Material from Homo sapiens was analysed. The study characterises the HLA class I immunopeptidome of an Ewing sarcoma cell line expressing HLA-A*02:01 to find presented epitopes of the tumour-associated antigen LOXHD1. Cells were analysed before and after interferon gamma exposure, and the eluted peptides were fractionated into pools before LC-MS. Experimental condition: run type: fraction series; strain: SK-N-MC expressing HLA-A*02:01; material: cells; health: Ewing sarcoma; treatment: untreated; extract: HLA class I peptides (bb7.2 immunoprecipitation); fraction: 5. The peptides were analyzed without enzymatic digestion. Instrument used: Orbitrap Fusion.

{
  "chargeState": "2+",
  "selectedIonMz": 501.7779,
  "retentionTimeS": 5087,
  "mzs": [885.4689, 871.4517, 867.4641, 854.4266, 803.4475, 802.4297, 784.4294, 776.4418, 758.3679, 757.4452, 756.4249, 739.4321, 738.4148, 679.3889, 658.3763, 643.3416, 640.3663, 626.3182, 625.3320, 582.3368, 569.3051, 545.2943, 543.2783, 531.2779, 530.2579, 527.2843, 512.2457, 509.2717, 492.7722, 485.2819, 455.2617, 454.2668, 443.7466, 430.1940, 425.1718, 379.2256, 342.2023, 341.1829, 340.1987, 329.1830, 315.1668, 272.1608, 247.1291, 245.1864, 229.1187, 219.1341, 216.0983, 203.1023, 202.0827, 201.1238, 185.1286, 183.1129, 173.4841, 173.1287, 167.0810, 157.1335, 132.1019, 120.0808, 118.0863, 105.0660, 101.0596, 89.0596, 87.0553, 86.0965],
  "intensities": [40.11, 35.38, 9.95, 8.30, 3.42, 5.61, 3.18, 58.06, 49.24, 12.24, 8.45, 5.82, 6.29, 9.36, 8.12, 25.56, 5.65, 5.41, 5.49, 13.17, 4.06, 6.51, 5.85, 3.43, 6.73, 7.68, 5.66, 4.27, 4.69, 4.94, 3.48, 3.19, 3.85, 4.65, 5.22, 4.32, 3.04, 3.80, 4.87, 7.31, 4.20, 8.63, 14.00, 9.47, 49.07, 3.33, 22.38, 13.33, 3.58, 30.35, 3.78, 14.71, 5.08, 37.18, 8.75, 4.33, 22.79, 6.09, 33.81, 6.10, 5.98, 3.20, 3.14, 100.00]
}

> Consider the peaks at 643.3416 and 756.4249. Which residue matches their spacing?
The distance between the peaks is 113.0833, which fits the residue mass of leucine or isoleucine (L/I), 113.0841.

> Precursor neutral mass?
Evaluating 2 × (m/z − 1.00728) gives 1001.541 Da.

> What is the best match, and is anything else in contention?
1) SLASLNGLEV - very high, 98%

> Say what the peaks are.
86.0965 imm. L/I
229.1187 y2-H2O
885.4689 b9
173.1287 a2
118.0863 y1
201.1238 b2
643.3416 b7
183.1129 b2-H2O
247.1291 y2
867.4641 b9-H2O
272.1608 b3
756.4249 b8
738.4148 b8-H2O
802.4297 y8
625.3320 b7-H2O
626.3182 b7-NH3
492.7722 prec-H2O²⁺
157.1335 internal-LA-CO
315.1668 internal-SLN
341.1829 b4-H2O
185.1286 internal-LA
531.2779 y5
454.2668 b5-H2O
87.0553 imm. N
342.2023 y3-H2O

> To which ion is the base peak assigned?
That peak, m/z 86.0965, is imm. L/I: the immonium ion of leucine or isoleucine.

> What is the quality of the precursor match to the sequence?
The m/z calculates to 501.7769, so the error is +1.9 ppm.